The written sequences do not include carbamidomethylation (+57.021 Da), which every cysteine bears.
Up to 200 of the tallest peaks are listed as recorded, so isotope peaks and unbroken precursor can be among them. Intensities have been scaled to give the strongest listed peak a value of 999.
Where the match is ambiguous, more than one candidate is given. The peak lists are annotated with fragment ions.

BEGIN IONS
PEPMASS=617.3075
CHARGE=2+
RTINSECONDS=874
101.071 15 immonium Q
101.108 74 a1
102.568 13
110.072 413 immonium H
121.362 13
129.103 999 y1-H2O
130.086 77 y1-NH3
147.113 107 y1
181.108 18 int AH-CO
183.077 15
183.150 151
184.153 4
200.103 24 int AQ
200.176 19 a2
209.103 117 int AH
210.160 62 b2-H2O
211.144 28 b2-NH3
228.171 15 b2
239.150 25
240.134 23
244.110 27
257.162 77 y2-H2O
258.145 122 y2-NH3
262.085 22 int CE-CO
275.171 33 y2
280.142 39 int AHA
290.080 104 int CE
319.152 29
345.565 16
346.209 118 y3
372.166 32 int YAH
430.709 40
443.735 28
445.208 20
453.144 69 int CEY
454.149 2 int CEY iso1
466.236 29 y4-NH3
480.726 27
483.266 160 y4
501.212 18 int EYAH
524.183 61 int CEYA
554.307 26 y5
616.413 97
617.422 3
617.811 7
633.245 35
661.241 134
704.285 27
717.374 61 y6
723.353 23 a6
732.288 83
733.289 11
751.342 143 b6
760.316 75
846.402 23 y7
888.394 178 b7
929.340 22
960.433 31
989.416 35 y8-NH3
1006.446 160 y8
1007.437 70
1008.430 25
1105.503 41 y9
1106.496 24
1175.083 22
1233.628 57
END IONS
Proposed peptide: KVCEYAHAQK
Probability correct: 99%
Precursor mass error: +2.6 ppm
Explained intensity: 75%
Bonds covered: 9 of 9
Source protein: Class II fructose-1,6-bisphosphate aldolase (fba, A0A0B7GVL6)
Location: 130-139
Observed mass: 1232.600 Da
Order not fixed by the main ion series: none

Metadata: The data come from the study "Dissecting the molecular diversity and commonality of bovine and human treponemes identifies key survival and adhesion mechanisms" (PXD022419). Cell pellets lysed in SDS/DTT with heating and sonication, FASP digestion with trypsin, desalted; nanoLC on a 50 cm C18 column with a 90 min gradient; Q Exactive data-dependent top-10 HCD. Sample conditions: material: cell pellet. Cleaved with trypsin. Acquisition was done on Q Exactive.